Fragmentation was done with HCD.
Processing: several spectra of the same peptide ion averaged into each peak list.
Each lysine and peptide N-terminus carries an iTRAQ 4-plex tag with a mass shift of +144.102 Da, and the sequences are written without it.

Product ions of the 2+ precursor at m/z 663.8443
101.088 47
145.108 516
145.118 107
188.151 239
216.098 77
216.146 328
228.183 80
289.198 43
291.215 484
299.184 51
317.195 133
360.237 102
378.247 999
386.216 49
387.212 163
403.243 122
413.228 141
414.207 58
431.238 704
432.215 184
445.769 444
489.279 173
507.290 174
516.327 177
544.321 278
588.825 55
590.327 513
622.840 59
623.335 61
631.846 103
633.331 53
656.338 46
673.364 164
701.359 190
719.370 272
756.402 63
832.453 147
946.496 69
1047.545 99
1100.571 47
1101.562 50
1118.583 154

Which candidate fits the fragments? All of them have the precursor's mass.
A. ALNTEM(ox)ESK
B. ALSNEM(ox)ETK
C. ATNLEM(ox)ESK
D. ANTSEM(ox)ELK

Option C.

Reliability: very high
Matched peaks:
m/z 145.11: intact tag
m/z 188.15: a1
m/z 216.10: int TN
m/z 216.15: b1
m/z 289.20: a2
m/z 291.22: y1
m/z 299.18: b2-H2O
m/z 317.20: b2
m/z 360.24: y2-H2O
m/z 378.25: y2
m/z 403.24: a3
m/z 413.23: b3-H2O
m/z 414.21: b3-NH3
m/z 431.24: b3
m/z 489.28: y3-H2O
m/z 507.29: y3
m/z 516.33: a4
m/z 544.32: b4
m/z 590.33: y4-CH4SO
m/z 631.85: prec-CH4SO^2
m/z 656.34: b5-NH3
m/z 673.36: b5
m/z 719.37: y5-CH4SO
m/z 756.40: b6-CH4SO
m/z 832.45: y6-CH4SO
m/z 946.50: y7-CH4SO
m/z 1047.55: y8-CH4SO